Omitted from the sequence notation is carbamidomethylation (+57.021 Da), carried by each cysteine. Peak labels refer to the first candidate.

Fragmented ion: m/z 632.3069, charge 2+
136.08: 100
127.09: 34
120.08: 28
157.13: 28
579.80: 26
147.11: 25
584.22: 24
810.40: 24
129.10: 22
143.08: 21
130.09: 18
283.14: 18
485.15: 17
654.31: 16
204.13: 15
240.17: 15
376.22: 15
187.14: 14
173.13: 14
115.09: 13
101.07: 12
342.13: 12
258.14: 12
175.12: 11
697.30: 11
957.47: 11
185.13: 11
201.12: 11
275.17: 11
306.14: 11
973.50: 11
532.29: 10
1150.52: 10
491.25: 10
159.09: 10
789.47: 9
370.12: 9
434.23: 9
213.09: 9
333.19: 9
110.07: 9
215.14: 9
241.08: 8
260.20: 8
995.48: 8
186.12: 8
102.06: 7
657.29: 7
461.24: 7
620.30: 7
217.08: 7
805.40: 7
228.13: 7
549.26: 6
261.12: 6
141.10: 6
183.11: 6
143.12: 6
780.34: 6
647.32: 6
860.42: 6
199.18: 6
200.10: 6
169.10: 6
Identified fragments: y_1 = 147.11, y_2 = 333.19, y_4 = 532.29, y_6 = 805.40, y_9 = 1150.52, b_2 = 201.12, y_1-H2O = 129.10, y_1-NH3 = 130.09, b_2-H2O = 183.11, a_2 = 173.13, imm. Q = 101.07, imm. E = 102.06, imm. W = 159.09
Peptide matches:
  ISEECIAQWK - strong, 90%
Calculated mass: 1262.5965 Da | Mass error: +2.2 ppm | Intensity explained: 19% | Bond coverage: 6 of 9 | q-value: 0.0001 | Protein: Tyrosine--tRNA ligase, cytoplasmic (Yars1, Q91WQ3) | Protein positions: 497-506 | Species: Mus musculus | Precursor neutral mass: 1262.599 Da | Residues the ladder does not order: C5-I6, A7-Q8

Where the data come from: Species: Mus musculus. Protein cleavage by trypsin. The spectra come from Q Exactive Plus, and fragmentation was by HCD.